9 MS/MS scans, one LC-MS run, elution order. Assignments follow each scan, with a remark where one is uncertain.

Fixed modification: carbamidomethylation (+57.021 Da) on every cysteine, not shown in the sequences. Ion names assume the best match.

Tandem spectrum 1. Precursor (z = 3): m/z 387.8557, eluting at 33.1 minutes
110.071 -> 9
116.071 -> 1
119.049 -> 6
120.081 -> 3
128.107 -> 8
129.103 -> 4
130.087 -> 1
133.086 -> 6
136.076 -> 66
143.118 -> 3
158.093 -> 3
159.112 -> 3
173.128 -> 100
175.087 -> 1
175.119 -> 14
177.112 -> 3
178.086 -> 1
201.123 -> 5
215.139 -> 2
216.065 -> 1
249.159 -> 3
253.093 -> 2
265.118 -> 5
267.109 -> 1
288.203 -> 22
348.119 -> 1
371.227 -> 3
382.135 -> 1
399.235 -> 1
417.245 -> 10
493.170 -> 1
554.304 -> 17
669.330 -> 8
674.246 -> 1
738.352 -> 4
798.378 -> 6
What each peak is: 175.119 [y1 +R], 288.203 [y2 +L], 417.245 [y3 +E], 554.304 [y4 +H], 669.330 [y5 +D], 158.093 [y1-NH3], 399.235 [y3-H2O], 738.352 [y6-H2O], 215.139 [a2], 253.093 [int. DH], 267.109 [int. HE], 382.135 [int. DHE], 110.071 [immonium H], 136.076 [immonium Y]
Putative peptide: (ac)-SLYSDHELR [99%]
Modified residues: acetylation on the N-terminus
Explained intensity: 49%
Protein match: Large ribosomal subunit protein mL46 (MRPL46, Q9H2W6)
Residues: 82-90
Organism: Homo sapiens

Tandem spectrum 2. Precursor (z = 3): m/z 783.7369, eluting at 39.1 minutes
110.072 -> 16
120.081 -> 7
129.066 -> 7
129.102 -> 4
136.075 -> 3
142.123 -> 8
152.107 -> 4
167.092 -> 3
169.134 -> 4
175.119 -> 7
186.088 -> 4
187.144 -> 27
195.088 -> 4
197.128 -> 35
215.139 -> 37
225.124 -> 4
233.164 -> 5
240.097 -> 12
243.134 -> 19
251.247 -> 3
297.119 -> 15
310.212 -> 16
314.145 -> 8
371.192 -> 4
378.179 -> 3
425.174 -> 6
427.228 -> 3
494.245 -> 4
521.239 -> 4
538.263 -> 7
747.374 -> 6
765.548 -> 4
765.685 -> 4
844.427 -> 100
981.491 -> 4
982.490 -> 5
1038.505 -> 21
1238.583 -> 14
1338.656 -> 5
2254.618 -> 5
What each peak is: 175.119 [y1 +R], 747.374 [y8], 844.427 [y9 +P], 981.491 [y10 +H], 1038.505 [y11 +G], 1238.583 [y13 +AE], 215.139 [b2 +LT], 197.128 [b2-H2O], 310.212 [b3-H2O], 187.144 [a2], 129.066 [int. GA], 167.092 [int. GH-CO], 186.088 [int. QG], 195.088 [int. GH], 225.124 [int. LE-H2O], 243.134 [int. LE], 314.145 [int. QGQ], 371.192 [int. LEQ], 427.228 [int. GQQL], 110.072 [immonium H], 982.490 [y10 M+1]
Putative peptide: LTLEQGQQLVAEGHPGASQASAR selected as M+1 [90%]
Modified residues: none
Explained intensity: 76%
Protein match: Spectrin beta chain, non-erythrocytic 2 (SPTBN2, O15020)
Residues: 699-721
Organism: Homo sapiens

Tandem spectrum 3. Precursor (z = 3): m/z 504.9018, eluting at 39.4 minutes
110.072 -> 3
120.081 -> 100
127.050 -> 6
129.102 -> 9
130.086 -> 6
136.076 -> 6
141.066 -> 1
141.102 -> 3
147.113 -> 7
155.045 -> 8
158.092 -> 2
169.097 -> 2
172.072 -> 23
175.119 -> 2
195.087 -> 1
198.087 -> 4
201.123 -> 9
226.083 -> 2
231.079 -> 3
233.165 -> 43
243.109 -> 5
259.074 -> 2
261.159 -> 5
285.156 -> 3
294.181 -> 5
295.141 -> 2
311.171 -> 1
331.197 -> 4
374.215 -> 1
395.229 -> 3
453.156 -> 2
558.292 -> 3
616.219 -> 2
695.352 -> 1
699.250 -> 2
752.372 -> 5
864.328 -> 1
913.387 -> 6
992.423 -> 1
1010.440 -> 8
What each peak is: 147.113 [y1 +K], 294.181 [y2 +F], 395.229 [y3 +T], 558.292 [y4 +Y], 695.352 [y5 +H], 752.372 [y6 +G], 261.159 [b2 +FL], 129.102 [y1-H2O], 130.086 [y1-NH3], 992.423 [y8-NH3], 233.165 [a2], 141.102 [int. AP-CO], 169.097 [int. AP], 195.087 [int. GH], 110.072 [immonium H], 120.081 [immonium F], 136.076 [immonium Y]
Putative peptide: FLGN(deam)APCGHYTFK [99%]
Modified residues: deamidation on N4
Explained intensity: 67%
Protein match: Large ribosomal subunit protein mL46 (MRPL46, Q9H2W6)
Residues: 204-216
Organism: Homo sapiens

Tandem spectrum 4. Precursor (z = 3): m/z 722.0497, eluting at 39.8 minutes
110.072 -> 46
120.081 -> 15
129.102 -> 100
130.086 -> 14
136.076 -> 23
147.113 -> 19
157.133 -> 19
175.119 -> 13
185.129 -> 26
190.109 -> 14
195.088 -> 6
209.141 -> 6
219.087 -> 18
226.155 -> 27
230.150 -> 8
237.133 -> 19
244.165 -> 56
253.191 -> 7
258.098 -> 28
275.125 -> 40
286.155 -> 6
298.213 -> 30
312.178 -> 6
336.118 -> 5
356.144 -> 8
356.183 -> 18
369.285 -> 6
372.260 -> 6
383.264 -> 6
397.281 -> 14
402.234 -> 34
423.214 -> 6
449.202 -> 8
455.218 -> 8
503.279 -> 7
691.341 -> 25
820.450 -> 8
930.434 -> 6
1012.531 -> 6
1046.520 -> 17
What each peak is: 147.113 [y1 +K], 244.165 [y2 +P], 372.260 [y3 +K], 820.450 [y7], 129.102 [y1-H2O], 130.086 [y1-NH3], 226.155 [y2-H2O], 219.087 [b2-H2O], 356.144 [b3-H2O], 455.218 [b4-H2O], 336.118 [int. GDY], 423.214 [int. HVW], 449.202 [int. LGDY], 110.072 [immonium H], 136.076 [immonium Y]
Putative peptide: (ac)-GHHVWVTKDELGDYLKPK [60%]; else none of these [40%]

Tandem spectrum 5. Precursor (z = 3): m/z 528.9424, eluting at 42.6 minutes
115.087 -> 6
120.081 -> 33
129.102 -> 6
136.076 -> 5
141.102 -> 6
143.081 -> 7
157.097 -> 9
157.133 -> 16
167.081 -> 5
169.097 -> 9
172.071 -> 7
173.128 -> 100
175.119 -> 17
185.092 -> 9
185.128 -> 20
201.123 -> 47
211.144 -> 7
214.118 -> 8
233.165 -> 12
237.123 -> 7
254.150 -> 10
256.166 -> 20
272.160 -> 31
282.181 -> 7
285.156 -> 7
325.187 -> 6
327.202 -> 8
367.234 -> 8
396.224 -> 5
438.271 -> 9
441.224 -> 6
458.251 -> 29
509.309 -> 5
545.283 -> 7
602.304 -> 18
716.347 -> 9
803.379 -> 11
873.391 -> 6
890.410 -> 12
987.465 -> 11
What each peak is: 175.119 [y1 +R], 458.251 [y3 +PW], 545.283 [y4 +S], 602.304 [y5 +G], 716.347 [y6 +N], 803.379 [y7 +S], 890.410 [y8 +S], 987.465 [y9 +P], 201.123 [b2 +SL], 272.160 [b3 +A], 441.224 [y3-NH3], 873.391 [y8-NH3], 254.150 [b3-H2O], 367.234 [b4-H2O], 438.271 [b5-H2O], 509.309 [b6-H2O], 173.128 [a2], 115.087 [int. AA-CO], 141.102 [int. AP-CO], 143.081 [int. AA], 157.097 [int. PS-CO], 157.133 [int. LA-CO], 167.081 [int. PS-H2O], 169.097 [int. AP], 172.071 [int. NG], 185.092 [int. PS], 185.128 [int. LA], 214.118 [int. AAA], 256.166 [int. ALA], 327.202 [int. ALAA]
Putative peptide: SLALAAAPSSNGSPWR [99%]
Modified residues: none
Explained intensity: 83%
Protein match: Large ribosomal subunit protein mL46 (MRPL46, Q9H2W6)
Residues: 31-46
Organism: Homo sapiens

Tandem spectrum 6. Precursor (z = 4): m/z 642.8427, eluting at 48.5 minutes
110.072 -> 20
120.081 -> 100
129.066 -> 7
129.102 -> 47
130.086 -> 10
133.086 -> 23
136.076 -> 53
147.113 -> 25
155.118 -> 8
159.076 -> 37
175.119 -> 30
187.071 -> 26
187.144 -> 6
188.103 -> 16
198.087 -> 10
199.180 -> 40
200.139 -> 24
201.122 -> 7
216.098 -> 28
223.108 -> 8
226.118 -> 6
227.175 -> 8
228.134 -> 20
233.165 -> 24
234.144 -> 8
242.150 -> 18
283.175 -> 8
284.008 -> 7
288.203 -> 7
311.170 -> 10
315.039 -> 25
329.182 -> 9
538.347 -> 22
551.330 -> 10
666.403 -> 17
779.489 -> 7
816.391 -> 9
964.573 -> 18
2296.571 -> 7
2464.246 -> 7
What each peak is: 175.119 [y1 +R], 288.203 [y2 +L], 538.347 [y4 +HI], 666.403 [y5 +Q], 779.489 [y6 +I], 964.573 [y8 +GQ], 187.071 [b2 +DA], 159.076 [a2], 110.072 [immonium H], 136.076 [immonium Y]
Putative peptide: DAEPRPPHGELQYLGQIQHILR selected as M+1 [90%]
Modified residues: none
Explained intensity: 31%
Protein match: Thymidylate synthase (TYMS, P04818)
Residues: 21-42
Organism: Homo sapiens

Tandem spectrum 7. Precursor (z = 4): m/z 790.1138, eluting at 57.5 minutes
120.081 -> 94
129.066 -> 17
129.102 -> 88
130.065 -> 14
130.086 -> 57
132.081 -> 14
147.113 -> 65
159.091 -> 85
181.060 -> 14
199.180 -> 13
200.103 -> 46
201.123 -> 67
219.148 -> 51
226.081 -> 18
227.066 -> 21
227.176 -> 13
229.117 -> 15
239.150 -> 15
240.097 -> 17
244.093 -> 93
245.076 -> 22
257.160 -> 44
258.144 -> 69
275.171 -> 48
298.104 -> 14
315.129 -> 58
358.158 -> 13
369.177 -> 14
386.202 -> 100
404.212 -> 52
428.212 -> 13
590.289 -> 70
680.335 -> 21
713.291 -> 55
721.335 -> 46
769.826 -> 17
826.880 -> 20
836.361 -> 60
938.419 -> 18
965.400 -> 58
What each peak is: 147.113 [y1 +K], 275.171 [y2 +Q], 404.212 [y3 +E], 590.289 [y4 +W], 721.335 [y5 +M], 836.361 [y6 +D], 965.400 [y7 +E], 680.335 [b6], 938.419 [b8 +EE], 713.291 [b12++], 769.826 [b13++ +I], 129.102 [y1-H2O], 130.086 [y1-NH3], 257.160 [y2-H2O], 258.144 [y2-NH3], 386.202 [y3-H2O], 199.180 [int. IL-CO], 200.103 [int. AQ], 201.123 [int. DL-CO], 227.066 [int. DE-H2O], 227.176 [int. IL], 229.117 [int. DL], 244.093 [int. QD], 245.076 [int. DE], 315.129 [int. AQD], 358.158 [int. DLE], 428.212 [int. LAQD], 159.091 [immonium W]
Putative peptide: KADLHDEEDEQDILLAQDLEDMWEQK selected as M+1 [90%]
Modified residues: none
Explained intensity: 82%
Protein match: Large ribosomal subunit protein mL46 (MRPL46, Q9H2W6)
Residues: 102-127
Organism: Homo sapiens

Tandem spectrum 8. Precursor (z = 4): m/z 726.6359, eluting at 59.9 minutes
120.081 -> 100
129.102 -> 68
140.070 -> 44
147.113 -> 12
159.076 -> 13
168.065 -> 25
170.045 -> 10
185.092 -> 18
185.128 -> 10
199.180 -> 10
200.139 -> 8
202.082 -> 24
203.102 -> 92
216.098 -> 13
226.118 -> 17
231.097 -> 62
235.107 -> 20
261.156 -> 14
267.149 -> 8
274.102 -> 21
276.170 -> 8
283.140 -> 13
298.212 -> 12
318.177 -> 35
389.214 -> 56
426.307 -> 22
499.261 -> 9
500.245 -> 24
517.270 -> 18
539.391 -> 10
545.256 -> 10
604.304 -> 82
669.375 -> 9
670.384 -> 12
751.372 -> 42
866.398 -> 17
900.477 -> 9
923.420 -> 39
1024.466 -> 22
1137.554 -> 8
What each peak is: 147.113 [y1 +K], 261.156 [y2 +N], 318.177 [y3 +G], 389.214 [y4 +A], 517.270 [y5 +Q], 604.304 [y6 +S], 751.372 [y7 +F], 866.398 [y8 +D], 923.420 [y9 +G], 1024.466 [y10 +T], 1137.554 [y11 +L], 231.097 [b2 +TE], 545.256 [b5 +SNL], 900.477 [b9], 129.102 [y1-H2O], 500.245 [y5-NH3], 203.102 [a2], 159.076 [int. TG], 185.128 [int. AL], 200.139 [int. AK], 202.082 [int. SN], 216.098 [int. SQ], 235.107 [int. FS], 274.102 [int. TGD], 276.170 [int. FK], 298.212 [int. ALL], 426.307 [int. KALL], 120.081 [immonium F]
Putative peptide: TESNLGAKVFFFKALLLTGDFSQAGNK [99%]
Modified residues: none
Explained intensity: 82%
Protein match: Large ribosomal subunit protein mL46 (MRPL46, Q9H2W6)
Residues: 223-249
Organism: Homo sapiens

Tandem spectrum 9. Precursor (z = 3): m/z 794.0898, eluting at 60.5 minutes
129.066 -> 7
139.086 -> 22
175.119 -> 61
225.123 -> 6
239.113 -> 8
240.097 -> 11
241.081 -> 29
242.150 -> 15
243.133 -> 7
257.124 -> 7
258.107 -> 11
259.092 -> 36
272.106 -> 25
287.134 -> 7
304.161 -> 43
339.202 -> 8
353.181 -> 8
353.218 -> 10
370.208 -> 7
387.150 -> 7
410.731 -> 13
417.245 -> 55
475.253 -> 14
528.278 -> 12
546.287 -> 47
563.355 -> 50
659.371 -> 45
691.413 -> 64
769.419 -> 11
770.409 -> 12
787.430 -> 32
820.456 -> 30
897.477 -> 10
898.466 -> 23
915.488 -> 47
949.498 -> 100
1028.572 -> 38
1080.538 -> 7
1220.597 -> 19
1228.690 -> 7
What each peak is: 175.119 [y1 +R], 304.161 [y2 +E], 417.245 [y3 +I], 546.287 [y4 +E], 659.371 [y5 +I], 787.430 [y6 +Q], 915.488 [y7 +Q], 1028.572 [y8 +L], 1228.690 [y10 +SL], 287.134 [y2-NH3], 528.278 [y4-H2O], 769.419 [y6-H2O], 770.409 [y6-NH3], 897.477 [y7-H2O], 898.466 [y7-NH3], 225.123 [int. IE-H2O], 240.097 [int. QE-H2O], 241.081 [int. EE-H2O], 242.150 [int. LQ], 243.133 [int. IE], 257.124 [int. QQ], 258.107 [int. QE], 259.092 [int. EE], 339.202 [int. PLQ], 370.208 [int. LQQ], 387.150 [int. QEE]
Putative peptide: (ac)-PLTPLQEEMASLLQQIEIER [90%]
Modified residues: acetylation on the N-terminus
Explained intensity: 61%
Protein match: Large ribosomal subunit protein mL46 (MRPL46, Q9H2W6)
Residues: 62-81
Organism: Homo sapiens

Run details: Sample source (organism): Homo sapiens. The proteins had been digested by trypsin. How were the ions fragmented? By HCD.